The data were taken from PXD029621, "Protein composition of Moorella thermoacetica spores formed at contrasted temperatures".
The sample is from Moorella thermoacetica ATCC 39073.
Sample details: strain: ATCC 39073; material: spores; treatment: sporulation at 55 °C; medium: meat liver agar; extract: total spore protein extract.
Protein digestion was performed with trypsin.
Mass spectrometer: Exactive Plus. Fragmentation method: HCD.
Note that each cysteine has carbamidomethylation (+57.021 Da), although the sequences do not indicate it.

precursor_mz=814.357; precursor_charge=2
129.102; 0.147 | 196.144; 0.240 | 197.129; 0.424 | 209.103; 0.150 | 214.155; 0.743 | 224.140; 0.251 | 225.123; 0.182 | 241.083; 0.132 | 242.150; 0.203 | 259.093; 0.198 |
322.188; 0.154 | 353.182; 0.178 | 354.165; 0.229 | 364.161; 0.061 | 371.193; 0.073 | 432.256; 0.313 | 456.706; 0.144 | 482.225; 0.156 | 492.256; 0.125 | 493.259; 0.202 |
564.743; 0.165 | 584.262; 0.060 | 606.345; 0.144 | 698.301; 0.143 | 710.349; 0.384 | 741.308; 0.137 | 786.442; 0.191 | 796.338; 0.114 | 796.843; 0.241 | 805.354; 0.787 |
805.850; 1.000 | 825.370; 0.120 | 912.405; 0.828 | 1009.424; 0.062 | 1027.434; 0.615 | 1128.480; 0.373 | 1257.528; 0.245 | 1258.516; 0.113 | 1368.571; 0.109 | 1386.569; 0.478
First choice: QIEETDSDYDREK, 0.99
Modified residues: none
Monoisotopic mass: 1626.7009 Da
Matched intensity: 79%
Cleavages seen: 9 of 12
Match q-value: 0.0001
Measured neutral mass: 1626.699 Da
Residues whose order the peaks leave open: Q1-I2, Y9-D10, R11-E12
Peak labels: 432.256 y3; 710.349 y5; 825.370 y6; 912.405 y7; 456.706 y7++; 1027.434 y8; 1128.480 y9; 564.743 y9++; 1257.528 y10; 1386.569 y11; 242.150 b2; 371.193 b3; 741.308 b12++; 129.102 y1-H2O; 1009.424 y8-H2O; 224.140 b2-H2O; 225.123 b2-NH3; 353.182 b3-H2O; 354.165 b3-NH3; 482.225 b4-H2O; 584.262 b5-NH3; 698.301 b6-H2O; 214.155 a2; 805.354 prec-H2O++; 805.850 prec-NH3++; 241.083 internal EE-H2O; 259.093 internal EE